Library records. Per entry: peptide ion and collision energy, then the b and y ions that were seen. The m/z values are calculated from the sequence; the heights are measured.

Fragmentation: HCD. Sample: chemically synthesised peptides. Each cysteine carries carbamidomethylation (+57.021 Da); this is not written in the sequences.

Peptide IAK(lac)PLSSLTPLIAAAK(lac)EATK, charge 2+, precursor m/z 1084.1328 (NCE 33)
(147.113, 264) (y1),
(385.245, 999) (b3),
(448.240, 139) (y4),
(648.356, 160) (y5),
(719.393, 210) (y6),
(861.468, 314) (y8),
(1184.688, 649) (y11),
(1285.736, 403) (y12)

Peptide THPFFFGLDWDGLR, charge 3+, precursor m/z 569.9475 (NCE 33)
(175.119, 188) (y1),
(239.114, 136) (b2),
(288.203, 199) (y2),
(389.190, 82) (b6^2),
(777.372, 141) (b6),
(834.393, 999) (b7),
(947.477, 342) (b8)

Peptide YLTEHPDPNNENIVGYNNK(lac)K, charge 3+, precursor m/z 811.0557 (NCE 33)
(147.113, 41) (y1),
(277.155, 145) (b2),
(347.229, 176) (y2),
(378.202, 12) (b3),
(447.738, 25) (y7^2),
(461.272, 128) (y3),
(534.243, 16) (b9^2),
(575.315, 156) (y4),
(591.265, 78) (b10^2),
(644.304, 161) (b5),
(655.786, 93) (b11^2),
(712.807, 66) (b12^2),
(738.378, 131) (y5),
(739.865, 14) (y12^2),
(741.357, 29) (b6),
(769.350, 55) (b13^2),
(795.400, 999) (y6),
(856.384, 249) (b7),
(894.468, 722) (y7),
(1007.552, 120) (y8),
(1067.479, 166) (b9),
(1121.595, 120) (y9),
(1181.522, 92) (b10),
(1310.565, 95) (b11),
(1424.608, 227) (b12),
(1537.692, 27) (b13)

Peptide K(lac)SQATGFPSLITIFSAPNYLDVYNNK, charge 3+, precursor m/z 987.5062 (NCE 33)
(147.113, 131) (y1),
(244.129, 133) (b4^2),
(261.156, 119) (y2),
(375.199, 185) (y3),
(538.262, 381) (y4),
(637.330, 176) (y5),
(752.357, 136) (y6),
(865.441, 122) (y7),
(976.473, 174) (b9),
(1028.505, 156) (y8),
(1239.600, 999) (y10),
(1310.638, 249) (y11),
(1397.670, 246) (y12),
(1544.738, 186) (y13)

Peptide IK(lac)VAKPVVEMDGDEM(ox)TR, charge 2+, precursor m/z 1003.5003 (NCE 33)
(175.119, 124) (y1),
(314.207, 999) (b2),
(413.276, 587) (b3),
(484.313, 162) (b4),
(552.245, 95) (y4),
(724.293, 113) (y6),
(970.360, 53) (y8),
(1198.471, 37) (y10),
(1394.593, 241) (y12)

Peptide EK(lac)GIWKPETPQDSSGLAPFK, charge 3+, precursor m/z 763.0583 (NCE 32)
(147.113, 999) (y1),
(194.097, 12) (b3^2),
(294.181, 384) (y2),
(330.166, 879) (b2),
(387.187, 313) (b3),
(391.234, 572) (y3),
(461.237, 584) (y9^2),
(462.271, 548) (y4),
(500.271, 252) (b4),
(520.774, 87) (b8^2),
(525.267, 87) (y10^2),
(573.793, 971) (y11^2),
(575.355, 80) (y5),
(624.317, 151) (y12^2),
(632.377, 116) (y6),
(686.351, 282) (b5),
(719.409, 465) (y7),
(737.365, 78) (y14^2),
(784.883, 13) (b13^2),
(801.412, 75) (y15^2),
(806.441, 370) (y8),
(894.452, 410) (y16^2),
(913.452, 57) (b16^2),
(921.468, 231) (y9),
(950.994, 71) (y17^2),
(979.505, 97) (y18^2),
(1049.526, 155) (y10),
(1079.563, 61) (y19^2),
(1141.589, 29) (b9),
(1146.579, 464) (y11),
(1238.642, 12) (b10),
(1247.627, 41) (y12),
(1473.722, 351) (y14)

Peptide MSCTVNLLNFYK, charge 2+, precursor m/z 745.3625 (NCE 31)
(147.113, 438) (y1),
(219.080, 343) (b2),
(310.176, 499) (y2),
(379.110, 92) (b3),
(457.245, 351) (y3),
(480.158, 78) (b4),
(556.311, 14) (y9^2),
(571.287, 611) (y4),
(636.326, 34) (y10^2),
(684.372, 542) (y5),
(693.269, 31) (b6),
(797.456, 275) (y6),
(806.354, 72) (b7),
(911.499, 999) (y7),
(1010.567, 618) (y8),
(1033.480, 13) (b9),
(1111.615, 521) (y9),
(1180.549, 5) (b10),
(1271.645, 139) (y10),
(1343.612, 12) (b11),
(1358.677, 160) (y11)

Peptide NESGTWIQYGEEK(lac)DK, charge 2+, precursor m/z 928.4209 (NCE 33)
(147.113, 131) (y1),
(244.093, 701) (b2),
(262.140, 149) (y2),
(331.125, 155) (b3),
(388.146, 40) (b4),
(462.256, 488) (y3),
(489.194, 137) (b5),
(591.288, 324) (y9^2),
(591.298, 324) (y4),
(675.273, 81) (b6),
(720.341, 163) (y5),
(777.362, 925) (y6),
(788.357, 54) (b7),
(940.426, 999) (y7),
(1068.484, 633) (y8),
(1181.568, 811) (y9),
(1367.648, 432) (y10),
(1468.695, 108) (y11),
(1525.717, 162) (y12),
(1612.749, 165) (y13)

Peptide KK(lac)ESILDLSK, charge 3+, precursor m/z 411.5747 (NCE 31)
(147.113, 197) (y1),
(165.113, 10) (b2^2),
(229.634, 14) (b3^2),
(231.632, 9) (y4^2),
(234.145, 435) (y2),
(273.150, 52) (b4^2),
(288.174, 130) (y5^2),
(329.218, 109) (b2),
(329.692, 4) (b5^2),
(344.716, 2) (y6^2),
(347.229, 353) (y3),
(458.261, 191) (b3),
(462.256, 721) (y4),
(543.806, 9) (b9^2),
(545.293, 595) (b4),
(575.340, 999) (y5),
(658.377, 561) (b5),
(688.424, 35) (y6),
(771.461, 17) (b6),
(775.456, 18) (y7),
(886.488, 23) (b7)

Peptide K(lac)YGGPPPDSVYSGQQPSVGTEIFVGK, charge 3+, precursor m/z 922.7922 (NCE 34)
(147.113, 67) (y1),
(204.134, 369) (y2),
(303.203, 200) (y3),
(336.671, 23) (b6^2),
(364.187, 72) (b2),
(385.198, 21) (b7^2),
(421.208, 118) (b3),
(442.711, 34) (b8^2),
(450.271, 291) (y4),
(478.230, 171) (b4),
(486.227, 103) (b9^2),
(535.761, 10) (b10^2),
(563.355, 137) (y5),
(567.314, 89) (y11^2),
(575.282, 254) (b5),
(617.293, 13) (b11^2),
(660.809, 13) (b12^2),
(672.335, 179) (b6),
(689.320, 38) (b13^2),
(692.398, 63) (y6),
(769.388, 10) (b7),
(793.445, 53) (y7),
(817.378, 16) (b15^2),
(850.467, 393) (y8),
(884.415, 98) (b8),
(949.535, 128) (y9),
(971.447, 140) (b9),
(1036.567, 162) (y10),
(1070.515, 254) (b10),
(1133.620, 999) (y11),
(1233.579, 92) (b11),
(1261.679, 35) (y12),
(1320.611, 33) (b12),
(1377.632, 21) (b13),
(1446.759, 44) (y14),
(1505.691, 35) (b14),
(1533.791, 36) (y15),
(1633.749, 34) (b15),
(1696.854, 13) (y16)

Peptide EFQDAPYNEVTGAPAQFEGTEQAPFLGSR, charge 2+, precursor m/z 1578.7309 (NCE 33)
(175.119, 222) (y1),
(319.172, 170) (y3),
(676.378, 999) (y6),
(747.415, 241) (y7),
(875.473, 216) (y8),
(1162.585, 402) (y11),
(1438.696, 207) (y13),
(1734.845, 907) (y16),
(1963.951, 157) (y19)

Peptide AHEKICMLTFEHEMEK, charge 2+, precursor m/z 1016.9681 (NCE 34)
(147.113, 894) (y1),
(209.103, 249) (b2),
(276.155, 719) (y2),
(338.146, 181) (b3),
(407.196, 999) (y3),
(739.356, 29) (b6),
(981.450, 30) (y15^2),
(1294.581, 35) (y10),
(1626.740, 557) (b13),
(1757.781, 113) (b14),
(1886.823, 94) (b15)